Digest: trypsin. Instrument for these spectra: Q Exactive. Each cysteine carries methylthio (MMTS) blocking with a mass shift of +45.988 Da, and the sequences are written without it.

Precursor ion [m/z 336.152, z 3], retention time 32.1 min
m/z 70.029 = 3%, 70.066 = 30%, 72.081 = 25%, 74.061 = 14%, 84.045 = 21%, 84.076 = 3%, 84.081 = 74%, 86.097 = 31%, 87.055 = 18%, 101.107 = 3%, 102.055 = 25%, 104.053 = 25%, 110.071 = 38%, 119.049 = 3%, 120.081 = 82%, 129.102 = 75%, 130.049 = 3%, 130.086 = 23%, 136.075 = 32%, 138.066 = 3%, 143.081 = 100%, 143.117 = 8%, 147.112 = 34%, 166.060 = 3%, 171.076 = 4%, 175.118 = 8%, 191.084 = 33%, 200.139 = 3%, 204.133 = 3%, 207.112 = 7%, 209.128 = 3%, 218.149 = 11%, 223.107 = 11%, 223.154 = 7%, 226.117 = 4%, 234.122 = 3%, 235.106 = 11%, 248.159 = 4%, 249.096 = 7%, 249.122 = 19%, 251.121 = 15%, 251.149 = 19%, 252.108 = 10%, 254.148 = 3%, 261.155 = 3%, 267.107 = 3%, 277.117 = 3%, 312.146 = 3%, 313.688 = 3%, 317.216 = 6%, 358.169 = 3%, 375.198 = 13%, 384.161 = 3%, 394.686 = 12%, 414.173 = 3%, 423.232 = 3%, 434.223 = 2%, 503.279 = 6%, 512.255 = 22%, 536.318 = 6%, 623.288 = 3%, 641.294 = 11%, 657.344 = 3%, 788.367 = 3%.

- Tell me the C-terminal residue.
  It is lysine (K).

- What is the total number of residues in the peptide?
  Residue count: 8.

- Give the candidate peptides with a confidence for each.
  SMFEHNNK
How sure: 0.99
Alternative assignments: nothing close

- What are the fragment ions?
  * 74.061 = y1 2+
* 84.045 = imm(E-H2O)
* 84.081 = imm(K-NH3)
* 87.055 = imm(N)
* 101.107 = imm(K)
* 102.055 = imm(E)
* 104.053 = imm(M)
* 110.071 = imm(H)
* 120.081 = imm(F)
* 129.102 = y1-H2O
* 130.086 = y1-NH3
* 147.112 = y1
* 191.084 = a2
* 261.155 = y2
* 312.146 = y5-H2O 2+
* 358.169 = y3-NH3
* 375.198 = y3
* 394.686 = y6 2+
* 414.173 = internal-FEH
* 512.255 = y4
* 623.288 = y5-H2O
* 641.294 = y5
* 788.367 = y6

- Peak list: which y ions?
  y1, y2, y3, y4, y5 and y6.

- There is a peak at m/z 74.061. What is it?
  Peak at m/z 74.061, assigned y1 2+: the last residue (K), charge 2+.